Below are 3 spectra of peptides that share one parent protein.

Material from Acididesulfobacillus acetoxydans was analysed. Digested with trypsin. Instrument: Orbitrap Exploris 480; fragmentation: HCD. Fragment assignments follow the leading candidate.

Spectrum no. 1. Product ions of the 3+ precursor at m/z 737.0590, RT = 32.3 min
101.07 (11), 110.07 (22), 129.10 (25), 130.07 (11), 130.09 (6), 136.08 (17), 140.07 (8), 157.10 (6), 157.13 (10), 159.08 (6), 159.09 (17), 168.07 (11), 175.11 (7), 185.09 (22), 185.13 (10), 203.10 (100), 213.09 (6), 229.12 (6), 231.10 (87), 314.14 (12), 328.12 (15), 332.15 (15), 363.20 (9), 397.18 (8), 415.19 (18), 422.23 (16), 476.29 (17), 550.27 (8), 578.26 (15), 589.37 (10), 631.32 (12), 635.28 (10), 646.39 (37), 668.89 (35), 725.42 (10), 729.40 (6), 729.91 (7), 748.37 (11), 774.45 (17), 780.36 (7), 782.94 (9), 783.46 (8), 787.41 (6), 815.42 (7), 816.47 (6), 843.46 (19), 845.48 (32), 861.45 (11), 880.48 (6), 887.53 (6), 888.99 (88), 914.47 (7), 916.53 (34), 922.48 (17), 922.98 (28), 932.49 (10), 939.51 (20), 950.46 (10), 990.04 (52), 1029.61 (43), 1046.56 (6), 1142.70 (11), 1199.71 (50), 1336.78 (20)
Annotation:
203.10 a2
888.99 y17++
231.10 b2
990.04 y19++
1199.71 y12
1029.61 y10
646.39 y6
668.89 y13++
916.53 y9
845.48 y8
110.07 H immonium
939.51 y18++
1336.78 y13
415.19 b4-H2O
476.29 y4
774.45 y7
328.12 PDD internal
578.26 PDDIH internal
332.15 b3
314.14 b3-H2O
101.07 Q immonium
1142.70 y11
157.13 LA-CO internal
589.37 y5
635.28 PDDIHG internal
185.13 LA internal
782.94 y15++
363.20 y3
880.48 y17-NH3++
213.09 b2-H2O
229.12 DI internal
Best hit: TETTPDDIHGILAAQGILTSR
Confidence in the match: very high, 99%

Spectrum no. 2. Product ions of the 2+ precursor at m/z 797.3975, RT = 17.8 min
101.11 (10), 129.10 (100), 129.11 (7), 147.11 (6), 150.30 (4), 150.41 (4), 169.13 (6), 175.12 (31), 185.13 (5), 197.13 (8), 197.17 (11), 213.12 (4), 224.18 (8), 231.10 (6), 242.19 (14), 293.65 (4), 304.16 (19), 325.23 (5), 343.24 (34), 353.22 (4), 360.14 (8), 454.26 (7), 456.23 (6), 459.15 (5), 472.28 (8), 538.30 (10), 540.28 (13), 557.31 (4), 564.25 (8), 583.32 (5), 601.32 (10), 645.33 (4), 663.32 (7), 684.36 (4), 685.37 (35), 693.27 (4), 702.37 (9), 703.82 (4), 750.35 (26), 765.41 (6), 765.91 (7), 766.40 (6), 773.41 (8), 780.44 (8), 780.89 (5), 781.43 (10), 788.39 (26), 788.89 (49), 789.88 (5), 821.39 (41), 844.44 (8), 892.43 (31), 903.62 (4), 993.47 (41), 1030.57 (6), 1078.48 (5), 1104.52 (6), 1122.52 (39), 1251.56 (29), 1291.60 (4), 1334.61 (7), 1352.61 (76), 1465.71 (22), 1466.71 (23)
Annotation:
1352.61 y12
788.89 parent-NH3++
821.39 y7
993.47 y9
1122.52 y10
343.24 b3
892.43 y8
175.12 y1
1251.56 y11
788.39 parent-H2O++
750.35 y6
1466.71 y13 iso1
1465.71 y13
304.16 y2
242.19 b2
601.32 b5
101.11 a1
702.37 b6
564.25 y4
773.41 b7
472.28 b4
360.14 TEE internal
844.44 b8
224.18 b2-H2O
129.11 R immonium
1334.61 y12-H2O
454.26 b4-H2O
663.32 y5
231.10 TE internal
583.32 b5-H2O
325.23 b3-H2O
684.36 b6-H2O
Best hit: KLTEETAASVMEER
Confidence in the match: very high, 99%

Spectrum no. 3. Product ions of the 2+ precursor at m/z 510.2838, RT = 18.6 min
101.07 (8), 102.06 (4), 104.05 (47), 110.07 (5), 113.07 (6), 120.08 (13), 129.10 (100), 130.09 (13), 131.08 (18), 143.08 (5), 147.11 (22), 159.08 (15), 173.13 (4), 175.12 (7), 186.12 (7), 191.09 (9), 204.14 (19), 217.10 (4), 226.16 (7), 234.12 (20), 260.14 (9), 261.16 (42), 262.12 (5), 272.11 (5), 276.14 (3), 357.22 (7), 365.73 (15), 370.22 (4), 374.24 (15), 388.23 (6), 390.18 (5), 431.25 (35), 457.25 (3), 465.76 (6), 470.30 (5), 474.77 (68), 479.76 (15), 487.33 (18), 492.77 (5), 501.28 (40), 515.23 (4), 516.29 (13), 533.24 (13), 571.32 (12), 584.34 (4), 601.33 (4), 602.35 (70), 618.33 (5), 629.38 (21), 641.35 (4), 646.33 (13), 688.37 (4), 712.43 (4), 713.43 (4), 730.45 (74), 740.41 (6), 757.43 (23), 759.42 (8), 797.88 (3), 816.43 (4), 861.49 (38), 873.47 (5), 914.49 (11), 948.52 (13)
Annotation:
129.10 y1-H2O
730.45 y7
602.35 y6
474.77 y9++
104.05 M immonium
261.16 y3
501.28 parent-H2O++
861.49 y8
431.25 y8++
147.11 y1
204.14 y2
131.08 a2
487.33 y5
159.08 b2
374.24 y4
365.73 y7++
646.33 b6
948.52 y9
130.09 y1-NH3
533.24 b5
260.14 MK internal
357.22 y4-NH3
186.12 y2-H2O
465.76 y9-H2O++
272.11 b3-H2O
618.33 a6
470.30 y5-NH3
515.23 b5-H2O
816.43 b8
584.34 y6-H2O
Best hit: ASMKDLLGGK
Confidence in the match: very high, 99%
Likely interfering peptide: NFQIQVNR, 2+, precursor 509.78. Ions: y1 175.12, b2 262.12, y3 388.23, b3 390.18, y4 516.29, y5 629.38, y6 757.43

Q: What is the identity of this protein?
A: Pyruvate, phosphate dikinase (DEACI_1288, A0A8S0X7P4).

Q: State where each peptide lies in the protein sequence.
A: ASMKDLLGGK (13-22), TETTPDDIHGILAAQGILTSR (425-445), KLTEETAASVMEER (722-735).

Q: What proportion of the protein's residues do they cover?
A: 45 of 880 residues, which is 5%.